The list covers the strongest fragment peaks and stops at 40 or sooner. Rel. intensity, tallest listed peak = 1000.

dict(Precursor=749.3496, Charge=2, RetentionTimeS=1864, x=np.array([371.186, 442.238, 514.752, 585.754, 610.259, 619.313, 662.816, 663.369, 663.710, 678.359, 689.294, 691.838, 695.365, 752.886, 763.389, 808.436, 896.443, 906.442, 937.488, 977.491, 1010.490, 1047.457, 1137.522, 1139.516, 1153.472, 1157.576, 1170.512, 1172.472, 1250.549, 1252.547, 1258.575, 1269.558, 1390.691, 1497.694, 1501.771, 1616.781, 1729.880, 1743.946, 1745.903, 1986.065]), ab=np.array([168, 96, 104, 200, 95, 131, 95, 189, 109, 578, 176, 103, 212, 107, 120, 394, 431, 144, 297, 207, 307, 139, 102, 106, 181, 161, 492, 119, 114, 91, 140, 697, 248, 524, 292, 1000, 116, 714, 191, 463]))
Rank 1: DIVC(+57.02)NSMVGAFER
Certainty: confident
Monoisotopic mass: 1496.6752 Da | Precursor mass error: +6.3 ppm | Intensity explained: 39% | Bond coverage: 8 of 12 | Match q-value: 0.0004 | Observed mass: 1496.685 Da | Order taken from the database: V8-A10, F11-R13
Marked peaks: 585.754 = y10(2+); 678.359 = y6; 689.294 = b6; 691.838 = y12(2+); 896.443 = y8; 1010.490 = y9; 1047.457 = b10; 1153.472 = y10-NH3; 1170.512 = y10; 1252.547 = y11-NH3; 1269.558 = y11; 1497.694 = precursor

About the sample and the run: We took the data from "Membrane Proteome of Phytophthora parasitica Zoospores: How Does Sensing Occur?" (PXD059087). The analysed material came from Phytophthora nicotianae. Sample details: material: zoospore flagella membrane fraction; time: zoospore stage; medium: V8 liquid medium, then 2% water agar for 7 days, zoospores released in water; extract: membrane-enriched (Mem-PER), SDS-PAGE gel band in-gel tryptic digest. For digestion, trypsin was used. The instrument in this experiment was timsTOF Pro.